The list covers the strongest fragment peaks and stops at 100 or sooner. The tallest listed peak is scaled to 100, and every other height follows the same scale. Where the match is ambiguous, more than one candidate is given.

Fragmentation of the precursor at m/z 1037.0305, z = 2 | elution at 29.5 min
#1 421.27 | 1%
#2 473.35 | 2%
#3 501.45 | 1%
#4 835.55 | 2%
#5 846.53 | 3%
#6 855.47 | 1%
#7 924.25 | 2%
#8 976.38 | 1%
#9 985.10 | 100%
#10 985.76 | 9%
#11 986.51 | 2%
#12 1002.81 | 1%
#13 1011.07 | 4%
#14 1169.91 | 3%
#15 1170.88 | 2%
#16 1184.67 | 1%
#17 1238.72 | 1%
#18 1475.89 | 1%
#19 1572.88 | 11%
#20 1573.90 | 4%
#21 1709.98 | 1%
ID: LLHHPYQSFDTVVDFVR [0.90]
Elemental formula: C97H141N25O26; Precursor mass error: -0.7 ppm; Share of listed intensity explained: 17%; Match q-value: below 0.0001; Order taken from the database: P5-D10, T11-D14, F15-R17
Peak labels:
- 421.27: y3
- 501.45: b4
- 835.55: y7
- 846.53: y14-H2O 2+
- 924.25: y15 2+
- 1238.72: b10
- 1572.88: y13
- 1573.90: y13 isotope

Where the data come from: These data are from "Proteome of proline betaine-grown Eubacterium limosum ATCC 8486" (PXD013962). The sample is from Eubacterium limosum. Anaerobic cultures harvested at OD600 0.45; cryogrinding, RIPA and urea/thiourea lysis, TCA precipitation, trypsin digestion; 2D LC (high-pH C18, 8 fractions, then low-pH C18) on Orbitrap Fusion with CID/ETD ion-trap MS2. Proteins were proteolysed with trypsin. MS/MS acquired on Orbitrap Fusion. Fragment tolerance: 0.5 m/z.